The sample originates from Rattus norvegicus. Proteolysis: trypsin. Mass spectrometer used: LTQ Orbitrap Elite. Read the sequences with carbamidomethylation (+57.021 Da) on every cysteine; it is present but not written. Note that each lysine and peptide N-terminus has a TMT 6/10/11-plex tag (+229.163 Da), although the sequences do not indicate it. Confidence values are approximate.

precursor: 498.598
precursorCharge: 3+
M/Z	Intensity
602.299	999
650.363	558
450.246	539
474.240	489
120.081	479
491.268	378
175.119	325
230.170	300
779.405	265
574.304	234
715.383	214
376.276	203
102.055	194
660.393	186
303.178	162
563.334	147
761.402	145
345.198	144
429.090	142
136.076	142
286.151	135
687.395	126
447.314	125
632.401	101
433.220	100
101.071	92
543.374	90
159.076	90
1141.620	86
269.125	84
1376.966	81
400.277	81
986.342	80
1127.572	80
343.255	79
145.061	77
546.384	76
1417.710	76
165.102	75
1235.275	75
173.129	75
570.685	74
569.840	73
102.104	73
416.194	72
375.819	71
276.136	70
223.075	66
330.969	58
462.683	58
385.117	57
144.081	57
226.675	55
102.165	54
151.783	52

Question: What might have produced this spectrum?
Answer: DEQLESLFQR [99%]

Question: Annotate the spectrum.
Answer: 101.071: imm Q, 102.055: imm E, 120.081: imm F, 175.119: y1, 230.170: tag ion, 276.136: int. FQ, 286.151: y2-NH3, 303.178: y2, 345.198: b1, 433.220: y3-NH3, 450.246: y3, 474.240: b2, 563.334: y4, 574.304: a3, 602.299: b3, 650.363: y5, 715.383: b4, 761.402: y6-H2O, 779.405: y6